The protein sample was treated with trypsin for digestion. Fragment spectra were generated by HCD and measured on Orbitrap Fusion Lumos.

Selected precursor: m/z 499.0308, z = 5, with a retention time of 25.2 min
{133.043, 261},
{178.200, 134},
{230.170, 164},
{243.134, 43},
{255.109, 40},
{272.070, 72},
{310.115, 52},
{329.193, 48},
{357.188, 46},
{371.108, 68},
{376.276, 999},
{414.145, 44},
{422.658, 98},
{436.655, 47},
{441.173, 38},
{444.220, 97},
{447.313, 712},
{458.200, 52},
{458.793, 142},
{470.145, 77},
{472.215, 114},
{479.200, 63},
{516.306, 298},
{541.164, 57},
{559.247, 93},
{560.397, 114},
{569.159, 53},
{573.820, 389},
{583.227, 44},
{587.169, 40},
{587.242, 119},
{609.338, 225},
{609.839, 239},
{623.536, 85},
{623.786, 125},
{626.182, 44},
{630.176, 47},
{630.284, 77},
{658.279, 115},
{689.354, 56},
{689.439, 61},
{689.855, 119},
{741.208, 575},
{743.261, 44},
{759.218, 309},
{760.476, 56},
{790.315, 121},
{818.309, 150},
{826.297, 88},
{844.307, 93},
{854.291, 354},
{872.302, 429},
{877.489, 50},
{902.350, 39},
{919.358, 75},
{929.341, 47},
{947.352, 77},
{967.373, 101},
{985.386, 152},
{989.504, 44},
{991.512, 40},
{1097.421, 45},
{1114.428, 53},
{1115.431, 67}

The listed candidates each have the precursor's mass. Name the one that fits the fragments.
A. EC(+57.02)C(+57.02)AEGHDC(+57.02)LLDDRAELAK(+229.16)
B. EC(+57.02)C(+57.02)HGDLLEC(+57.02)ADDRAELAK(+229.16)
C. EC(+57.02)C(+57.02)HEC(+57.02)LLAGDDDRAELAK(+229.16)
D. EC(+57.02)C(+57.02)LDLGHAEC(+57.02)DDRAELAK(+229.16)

B

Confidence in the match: 0.99
Peak labels:
| m/z | ion |
|---|---|
| 376.28 | y1 +K(+229.16) |
| 447.31 | y2 +A |
| 560.40 | y3 +L |
| 689.44 | y4 +E |
| 760.48 | y5 +A |
| 458.79 | y6^2 +R |
| 516.31 | y7^2 +D |
| 573.82 | y8^2 +D |
| 609.34 | y9^2 +A |
| 689.35 | y10^2 +C(+57.02) |
| 587.17 | b4 |
| 759.22 | b6 +GD |
| 872.30 | b7 +L |
| 436.66 | b7^2 |
| 985.39 | b8 +L |
| 1114.43 | b9 +E |
| 272.07 | b2-H2O |
| 569.16 | b4-H2O |
| 626.18 | b5-H2O |
| 741.21 | b6-H2O |
| 371.11 | b6-H2O^2 |
| 854.29 | b7-H2O |
| 967.37 | b8-H2O |
| 844.31 | a7 |
| 623.54 | p^4 |
| 243.13 | internal LE |
| 310.12 | internal HGD |
| 357.19 | internal RAE |
| 458.20 | internal ADDR |
| 470.15 | internal C(+57.02)HGD |
| 472.22 | internal DRAE |
| 133.04 | immonium C(cam) |
| 230.17 | cleaved tag |
| 609.84 | y9^2 13C |
| 623.79 | p^4 13C |
| 1115.43 | b9 13C |